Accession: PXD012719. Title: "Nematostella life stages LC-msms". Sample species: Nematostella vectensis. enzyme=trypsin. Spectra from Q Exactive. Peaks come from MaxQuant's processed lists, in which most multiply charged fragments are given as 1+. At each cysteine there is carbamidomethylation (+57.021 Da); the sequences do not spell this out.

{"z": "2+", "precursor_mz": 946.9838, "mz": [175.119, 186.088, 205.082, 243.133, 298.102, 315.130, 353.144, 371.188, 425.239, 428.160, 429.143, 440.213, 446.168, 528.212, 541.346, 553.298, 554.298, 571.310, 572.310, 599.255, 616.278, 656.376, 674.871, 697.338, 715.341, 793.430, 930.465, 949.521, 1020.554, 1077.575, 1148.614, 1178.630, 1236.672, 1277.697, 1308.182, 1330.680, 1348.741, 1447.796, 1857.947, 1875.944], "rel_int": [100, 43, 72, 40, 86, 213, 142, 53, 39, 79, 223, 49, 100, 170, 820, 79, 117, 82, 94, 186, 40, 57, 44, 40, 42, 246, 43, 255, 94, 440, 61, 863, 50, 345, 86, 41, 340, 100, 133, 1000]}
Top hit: QGEMVAVTGAGVHDGPVLR
Certainty: 0.99
Mods: none
Calculated monoisotopic mass: 1891.9574 Da
Intensity explained: 69%
Backbone bonds with an ion: 13 of 18
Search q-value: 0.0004
Source protein: Calcium-transporting ATPase (NEMVEDRAFT_v1g166010, A7S3H9)
Position in protein: 724-742
Organism: Nematostella vectensis
Interpreted peaks:
y1: 175.12
b2: 186.09
b3-NH3: 298.10
b3: 315.13
b4-H2O: 428.16
b4-NH3: 429.14
b4: 446.17
b5-NH3: 528.21
y5: 541.35
b6-NH3: 599.26
b6: 616.28
y6: 656.38
y14 2+: 674.87
b7-H2O: 697.34
b7: 715.34
y7: 793.43
y9: 949.52
y10: 1020.55
y11: 1077.58
y12: 1178.63
y13: 1277.70
y14: 1348.74
y15: 1447.80